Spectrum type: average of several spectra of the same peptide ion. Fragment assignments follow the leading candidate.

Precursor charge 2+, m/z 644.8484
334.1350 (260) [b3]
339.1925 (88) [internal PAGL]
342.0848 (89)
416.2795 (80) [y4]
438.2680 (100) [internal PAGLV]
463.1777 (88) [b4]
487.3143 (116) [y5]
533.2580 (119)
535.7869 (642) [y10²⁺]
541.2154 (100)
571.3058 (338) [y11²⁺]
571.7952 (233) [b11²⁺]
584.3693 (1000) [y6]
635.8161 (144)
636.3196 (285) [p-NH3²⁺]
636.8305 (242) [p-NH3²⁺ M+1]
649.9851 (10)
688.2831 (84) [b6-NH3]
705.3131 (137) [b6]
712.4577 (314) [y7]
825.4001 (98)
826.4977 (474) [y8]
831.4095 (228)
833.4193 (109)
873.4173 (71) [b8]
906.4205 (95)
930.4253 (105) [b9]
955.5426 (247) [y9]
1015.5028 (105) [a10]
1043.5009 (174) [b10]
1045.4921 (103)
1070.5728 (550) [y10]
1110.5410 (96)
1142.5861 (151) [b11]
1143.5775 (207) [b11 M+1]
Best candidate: FADENKPAGLVK [very high]
Monoisotopic mass: 1287.6823 Da | Matched intensity: 84% | Cleavages seen: 11 of 11 | Protein match: Phosphoenolpyruvate carboxylase 1 (PEP1, P04711) | Position in protein: 929-940 | Organism: Zea mays | Order not fixed by the main ion series: none

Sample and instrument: The biological source of the sample is Zea mays. Peptide fragmentation: CID.